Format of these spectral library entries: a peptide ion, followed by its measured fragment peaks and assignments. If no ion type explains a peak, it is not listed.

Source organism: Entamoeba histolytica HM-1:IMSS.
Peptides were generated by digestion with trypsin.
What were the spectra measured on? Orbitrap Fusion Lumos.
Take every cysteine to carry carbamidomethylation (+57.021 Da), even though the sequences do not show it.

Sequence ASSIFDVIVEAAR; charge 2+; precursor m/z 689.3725
(1019.550,999) (y9)
(872.482,592) (y8)
(658.388,452) (y6)
(228.098,383) (b3-H2O)
(757.456,341) (y7)
(545.304,259) (y5)
(173.128,164) (SI-CO internal)
(341.181,129) (b4-H2O)
(317.193,113) (y3)
(446.237,104) (y4)
(175.119,103) (y1)
(331.198,90) (a4)
(201.123,87) (SI internal)
(246.109,81) (b3)
(1132.636,75) (y10)
(1219.670,68) (y11)
(159.076,59) (b2)
(362.172,49) (FDV internal)
(270.145,43) (SSI-H2O internal)
(359.192,39) (b4)
(263.102,39) (FD internal)
(376.187,31) (IFD internal)
(233.165,29) (IF-CO internal)
(463.218,28) (SIFD internal)
(246.156,28) (y2)
(475.255,27) (IFDV internal)
(1001.547,19) (y9-H2O)
(261.160,19) (IF internal)
(603.276,18) (b6-H2O)
(328.187,17) (DVI internal)
(488.252,15) (b5-H2O)
(213.160,15) (VI internal)
(300.167,15) (y3-NH3)
(158.093,15) (y1-NH3)
(528.278,15) (y5-NH3)
(621.286,14) (b6)
(183.113,13) (SI-H2O internal)
(429.210,13) (y4-NH3)
(855.460,13) (y8-NH3)
(235.107,12) (FD-CO internal)
(288.156,12) (SSI internal)
(229.118,12) (VE internal)
P(correct): 99%

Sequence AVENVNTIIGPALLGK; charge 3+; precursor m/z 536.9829
(768.497,999) (y8)
(655.413,945) (y7)
(171.113,441) (b2)
(598.392,385) (y6)
(452.288,384) (PALLG internal)
(339.204,291) (IGPA internal)
(728.358,264) (b7)
(710.344,250) (b7-H2O)
(317.218,245) (y3)
(711.329,230) (b7-NH3)
(513.265,221) (b5)
(282.181,211) (PAL internal)
(204.134,186) (y2)
(430.302,172) (y4)
(299.700,169) (y6^2+)
(244.093,160) (EN internal)
(226.119,153) (GPA internal)
(414.198,145) (b4)
(169.097,141) (PA internal)
(501.338,114) (y5)
(627.310,104) (b6)
(226.083,85) (EN-H2O internal)
(155.081,79) (GP internal)
(343.160,78) (VEN internal)
(186.124,75) (y2-H2O)
(300.154,74) (b3)
(214.119,73) (NV internal)
(216.098,66) (NT internal)
(496.241,64) (b5-NH3)
P(correct): 99%

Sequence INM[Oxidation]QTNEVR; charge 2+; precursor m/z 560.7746
(618.320,999) (y5)
(746.378,915) (y6)
(829.414,546) (y7-CH4SO)
(274.187,533) (y2)
(893.411,449) (y7)
(517.273,435) (y4)
(175.119,324) (y1)
(228.134,297) (b2)
(943.456,296) (y8-CH4SO)
(729.353,294) (y6-NH3)
(1007.456,255) (y8)
(262.085,238) (NM[Oxidation] internal)
(211.108,215) (b2-NH3)
(447.213,191) (y7^2+)
(375.170,179) (b3)
(504.232,155) (y8^2+)
(276.102,133) (M[Oxidation]Q internal)
(415.211,109) (y7-CH4SO^2+)
(990.433,95) (y8-NH3)
(728.367,87) (y6-H2O)
(403.229,87) (y3)
(200.139,86) (a2)
(495.229,77) (y8-H2O^2+)
(438.206,73) (y7-H2O^2+)
(472.738,71) (y8-CH4SO^2+ 13C)
(311.171,70) (b3-CH4SO)
(257.160,63) (y2-NH3)
(472.235,62) (y8-CH4SO^2+)
(438.698,59) (y7-NH3^2+)
(552.265,54) (p-NH3^2+)
(876.387,53) (y7-NH3)
(158.092,47) (y1-NH3)
P(correct): 99%

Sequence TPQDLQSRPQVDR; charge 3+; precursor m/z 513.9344
(671.347,999) (y11^2+)
(607.317,980) (y10^2+)
(480.252,725) (y12^3+)
(549.804,405) (y9^2+)
(175.119,369) (y1)
(662.835,326) (y11-NH3^2+)
(719.874,318) (y12^2+)
(171.113,205) (a2)
(429.234,172) (y7^2+)
(493.264,171) (y8^2+)
(614.328,143) (y5)
(199.108,116) (b2)
(662.343,102) (y11-H2O^2+)
(341.146,72) (PQD internal)
P(correct): 99%